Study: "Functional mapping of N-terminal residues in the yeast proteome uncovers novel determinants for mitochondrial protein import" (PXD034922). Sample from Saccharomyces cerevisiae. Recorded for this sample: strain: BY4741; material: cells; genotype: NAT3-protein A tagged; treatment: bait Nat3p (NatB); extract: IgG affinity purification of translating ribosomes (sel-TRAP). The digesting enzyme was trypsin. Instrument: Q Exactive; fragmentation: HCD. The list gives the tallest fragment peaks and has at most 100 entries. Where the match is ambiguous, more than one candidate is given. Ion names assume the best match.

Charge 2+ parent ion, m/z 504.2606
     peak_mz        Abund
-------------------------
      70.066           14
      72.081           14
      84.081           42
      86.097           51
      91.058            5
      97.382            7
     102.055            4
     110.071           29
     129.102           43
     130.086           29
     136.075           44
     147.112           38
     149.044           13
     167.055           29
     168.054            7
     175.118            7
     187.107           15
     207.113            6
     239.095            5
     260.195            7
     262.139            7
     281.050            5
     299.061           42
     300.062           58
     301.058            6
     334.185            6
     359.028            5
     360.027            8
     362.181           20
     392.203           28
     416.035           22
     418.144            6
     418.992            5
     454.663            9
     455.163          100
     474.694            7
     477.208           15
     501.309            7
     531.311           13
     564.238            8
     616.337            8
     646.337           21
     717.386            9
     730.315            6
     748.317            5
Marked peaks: 86.097 L/I immonium | 129.102 y1-H2O | 84.081 K-NH3 immonium | 147.112 y1 | 110.071 H immonium | 130.086 y1-NH3 | 392.203 y7++ | 646.337 y6 | 362.181 b3 | 477.208 b4 | 70.066 P immonium | 531.311 y5 | 564.238 b5 | 260.195 y2 | 207.113 b2-H2O | 334.185 a3 | 730.315 b7-H2O | 748.317 b7
Possible sequences:
1) (pyro)-QLHDSPSLK: very high, 99%
Modifications: cyclisation to pyroglutamate on the N-terminus | Formula: C44H70N12O15 | Calculated mass: 1006.5084 Da | Mass error: -1.7 ppm | Backbone bonds with an ion: 6 of 8 | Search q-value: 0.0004 | From protein: Nucleolar complex protein 2 (NOC2, P39744) | Protein positions: 189-197 | Neutral mass: 1006.507 Da